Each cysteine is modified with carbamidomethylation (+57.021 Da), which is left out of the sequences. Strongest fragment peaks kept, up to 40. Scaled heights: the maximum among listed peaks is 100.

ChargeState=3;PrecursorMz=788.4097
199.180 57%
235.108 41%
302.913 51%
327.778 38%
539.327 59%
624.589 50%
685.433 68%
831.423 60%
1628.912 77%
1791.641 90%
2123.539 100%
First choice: LIPTKPM[+15.9949]CVEIFSEYPPLGR
Match probability: 60%
Not ruled out: nothing close
Neutral mass: 2362.207 Da
Peak annotations: 199.18 a2, 539.33 y5, 831.42 y7

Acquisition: Derived from Paramecium tetraurelia. The study asks how the Paramecium PiggyMac (Pgm) domesticated transposase and its PgmL partners are targeted during programmed DNA elimination. Proximity labelling proteomes of Pgm and PgmL4a revealed condensin I subunits, and immunoprecipitations of a developmental condensin tested its physical links to the cleavage machinery. Digest: trypsin. Which instrument? timsTOF Pro 2.